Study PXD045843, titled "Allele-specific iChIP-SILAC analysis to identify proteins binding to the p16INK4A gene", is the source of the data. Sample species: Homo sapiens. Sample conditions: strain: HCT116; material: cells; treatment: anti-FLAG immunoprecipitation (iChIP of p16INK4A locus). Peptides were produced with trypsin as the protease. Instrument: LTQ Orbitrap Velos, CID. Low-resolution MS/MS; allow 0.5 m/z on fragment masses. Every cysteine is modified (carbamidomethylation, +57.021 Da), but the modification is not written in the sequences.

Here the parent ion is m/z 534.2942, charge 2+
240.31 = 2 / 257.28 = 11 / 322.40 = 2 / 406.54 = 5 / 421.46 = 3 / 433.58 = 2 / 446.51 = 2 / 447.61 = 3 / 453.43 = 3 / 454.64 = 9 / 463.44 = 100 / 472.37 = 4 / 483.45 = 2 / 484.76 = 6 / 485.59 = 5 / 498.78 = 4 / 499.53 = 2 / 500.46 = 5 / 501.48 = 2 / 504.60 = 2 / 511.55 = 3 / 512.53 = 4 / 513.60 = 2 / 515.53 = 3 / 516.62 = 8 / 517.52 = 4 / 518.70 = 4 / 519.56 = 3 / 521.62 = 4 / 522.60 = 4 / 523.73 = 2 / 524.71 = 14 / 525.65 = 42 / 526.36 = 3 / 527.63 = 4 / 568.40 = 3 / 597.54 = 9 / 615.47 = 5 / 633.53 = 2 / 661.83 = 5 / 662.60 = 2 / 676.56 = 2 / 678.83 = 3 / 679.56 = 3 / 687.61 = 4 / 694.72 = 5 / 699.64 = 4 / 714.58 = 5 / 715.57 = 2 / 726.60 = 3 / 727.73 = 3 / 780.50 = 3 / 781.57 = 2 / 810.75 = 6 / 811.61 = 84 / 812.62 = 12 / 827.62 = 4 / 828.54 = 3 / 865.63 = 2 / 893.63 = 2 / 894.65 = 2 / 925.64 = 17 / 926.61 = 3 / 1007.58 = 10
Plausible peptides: {"AANPVDFLSK[Label:13C(6)]": "99%"}
Theoretical neutral mass: 1066.5754 Da | Matched intensity: 63% | Backbone bonds with an ion: 5 of 9 | Source protein: pre-rRNA 2'-O-ribose RNA methyltransferase FTSJ3 (FTSJ3, Q8IY81) | Residues: 260-269 | Protein's organism: Homo sapiens | Observed mass: 1066.574 Da | Order not fixed by the main ion series: F7-K10
Labelled peaks:
257.28 b(3)
453.43 b(5)
454.64 y(8)-H2O 2+
463.44 y(8) 2+
483.45 y(4)-NH3
500.46 y(4)
501.48 y(4) M+1
525.65 precursor-H2O 2+
568.40 b(6)
597.54 y(5)-H2O
615.47 y(5)
714.58 y(6)
811.61 y(7)
812.62 y(7) M+1
925.64 y(8)
926.61 y(8) M+1